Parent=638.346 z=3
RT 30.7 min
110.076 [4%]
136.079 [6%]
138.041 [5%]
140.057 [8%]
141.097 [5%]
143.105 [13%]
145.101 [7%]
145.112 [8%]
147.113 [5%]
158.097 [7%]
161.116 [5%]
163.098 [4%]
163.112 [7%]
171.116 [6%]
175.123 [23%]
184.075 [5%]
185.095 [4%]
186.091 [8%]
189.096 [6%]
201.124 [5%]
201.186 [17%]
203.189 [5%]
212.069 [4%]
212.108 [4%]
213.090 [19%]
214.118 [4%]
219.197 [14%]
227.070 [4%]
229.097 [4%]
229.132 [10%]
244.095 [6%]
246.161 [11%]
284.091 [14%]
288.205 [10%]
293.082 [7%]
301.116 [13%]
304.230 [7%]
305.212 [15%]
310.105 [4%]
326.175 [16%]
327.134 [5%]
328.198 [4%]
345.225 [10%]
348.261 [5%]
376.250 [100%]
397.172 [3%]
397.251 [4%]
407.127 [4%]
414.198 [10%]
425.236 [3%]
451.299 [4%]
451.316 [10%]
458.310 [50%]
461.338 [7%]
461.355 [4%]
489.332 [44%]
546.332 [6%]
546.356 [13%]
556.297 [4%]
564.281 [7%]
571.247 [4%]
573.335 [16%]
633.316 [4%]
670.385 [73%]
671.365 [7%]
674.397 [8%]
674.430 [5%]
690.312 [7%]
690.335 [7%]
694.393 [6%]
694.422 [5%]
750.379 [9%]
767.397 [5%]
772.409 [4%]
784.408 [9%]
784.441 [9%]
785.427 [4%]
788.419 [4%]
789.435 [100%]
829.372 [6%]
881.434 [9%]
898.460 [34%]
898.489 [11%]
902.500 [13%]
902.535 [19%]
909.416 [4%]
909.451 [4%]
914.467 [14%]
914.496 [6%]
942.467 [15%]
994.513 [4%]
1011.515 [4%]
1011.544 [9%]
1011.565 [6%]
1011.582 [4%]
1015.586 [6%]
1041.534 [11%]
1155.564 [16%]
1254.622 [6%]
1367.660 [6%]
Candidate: [iTRAQ8plex]-AIGQDLLNNPDLVAR 99%
Modified residues: an iTRAQ 8-plex tag on the N-terminus
Elemental formula: C76[13C]7H141N24[15N]O26
Monoisotopic mass: 1912.0685 Da
Observed mass: 1912.016 Da
Annotation: 229.132 (y2-NH3+); 244.095 (internal-QD); 246.161 (y2+); 301.116 (internal-GQD); 305.212 (whole tag); 328.198 (y3-NH3+); 345.225 (y3+); 348.261 (a1+); 376.250 (b1+); 414.198 (internal-IGQD); 458.310 (y4+); 461.338 (a2+); 489.332 (b2+); 546.356 (b3+); 573.335 (y5+); 670.385 (y6+); 767.397 (y7-NH3+); 772.409 (b5-NH3+); 784.441 (y7+); 789.435 (b5+); 881.434 (y8-NH3+); 898.460 (y8+); 902.535 (b6+); 994.513 (y9-NH3+); 1011.565 (y9+)

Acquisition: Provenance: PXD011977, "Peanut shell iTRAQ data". Sample organism: Arachis hypogaea. Sample conditions: run type: fraction series; material: shell; extract: high-pH reversed-phase peptide fraction; itraq channels: mixed treatment conditions. Digestion protease: trypsin. What were the spectra measured on? TripleTOF 5600.